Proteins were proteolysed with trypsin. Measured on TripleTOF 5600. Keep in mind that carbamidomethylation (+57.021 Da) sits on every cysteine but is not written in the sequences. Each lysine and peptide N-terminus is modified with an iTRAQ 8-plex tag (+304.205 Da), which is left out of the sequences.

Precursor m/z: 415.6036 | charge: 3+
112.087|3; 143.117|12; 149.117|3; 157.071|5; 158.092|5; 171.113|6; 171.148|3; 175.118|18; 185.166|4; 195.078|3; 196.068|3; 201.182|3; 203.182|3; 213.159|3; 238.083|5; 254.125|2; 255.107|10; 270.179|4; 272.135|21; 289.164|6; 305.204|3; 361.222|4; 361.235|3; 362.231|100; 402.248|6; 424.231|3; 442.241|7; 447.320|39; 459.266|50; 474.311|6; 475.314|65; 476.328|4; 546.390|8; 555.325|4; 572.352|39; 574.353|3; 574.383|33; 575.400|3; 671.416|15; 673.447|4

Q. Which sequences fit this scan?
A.
1. GIVVLGINR - confident

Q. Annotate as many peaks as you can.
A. {"362.231": "b1", "475.314": "b2", "459.266": "y4", "447.320": "a2", "572.352": "y5", "574.383": "b3", "272.135": "y2-NH3", "175.118": "y1", "671.416": "y6", "143.117": "int(LG-CO)", "546.390": "a3", "442.241": "y4-NH3", "289.164": "y2", "402.248": "y3", "171.113": "int(LG)", "158.092": "y1-NH3", "673.447": "b4", "555.325": "y5-NH3", "270.179": "int(VLG)", "213.159": "int(IV)", "112.087": "imm. R-NH3"}

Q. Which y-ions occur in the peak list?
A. y1, y2, y3, y4, y5 and y6.

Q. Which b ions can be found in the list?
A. b1, b2, b3 and b4.

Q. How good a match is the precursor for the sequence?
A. The error is -2.4 ppm relative to the theoretical m/z of 415.6046.